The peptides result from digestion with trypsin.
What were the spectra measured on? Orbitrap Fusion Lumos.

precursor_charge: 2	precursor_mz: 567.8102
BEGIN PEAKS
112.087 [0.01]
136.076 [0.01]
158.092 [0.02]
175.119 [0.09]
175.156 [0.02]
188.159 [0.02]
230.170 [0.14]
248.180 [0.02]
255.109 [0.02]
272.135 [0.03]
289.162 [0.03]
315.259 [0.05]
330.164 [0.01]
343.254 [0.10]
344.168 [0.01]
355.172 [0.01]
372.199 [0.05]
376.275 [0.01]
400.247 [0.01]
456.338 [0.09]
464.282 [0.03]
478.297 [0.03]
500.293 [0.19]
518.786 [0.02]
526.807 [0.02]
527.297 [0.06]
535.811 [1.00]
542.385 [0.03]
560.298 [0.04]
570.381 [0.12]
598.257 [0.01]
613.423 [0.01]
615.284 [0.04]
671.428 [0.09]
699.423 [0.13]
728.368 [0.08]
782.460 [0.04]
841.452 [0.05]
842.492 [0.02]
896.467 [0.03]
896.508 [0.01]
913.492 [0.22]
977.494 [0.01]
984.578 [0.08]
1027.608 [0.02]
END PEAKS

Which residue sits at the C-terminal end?
Arginine, i.e. R.

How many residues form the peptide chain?
It has 7 residues.

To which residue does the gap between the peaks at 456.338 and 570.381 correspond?
A residue mass of 114.043, that of asparagine (N), matches the observed gap of 114.043.

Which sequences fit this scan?
(tmt)-LLNEM(ox)NR
Confidence in the match: secure, 99%

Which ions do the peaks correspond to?
112.087 immonium R-NH3 | 158.092 y1-NH3+ | 175.119 y1+ | 230.170 cleaved tag | 272.135 y2-NH3+ | 289.162 y2+ | 315.259 a1+ | 343.254 b1+ | 372.199 y3-CH4SO+ | 456.338 b2+ | 535.811 prec-CH4SO++ | 542.385 a3+ | 570.381 b3+ | 615.284 y5-CH4SO+ | 671.428 a4+ | 699.423 b4+ | 728.368 y6-CH4SO+ | 782.460 b5-CH4SO+ | 896.508 b6-CH4SO+

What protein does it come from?
Dipeptidase 1 (Dpep1, P31428), residues 199 to 205.

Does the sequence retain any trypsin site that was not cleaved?
No site was missed.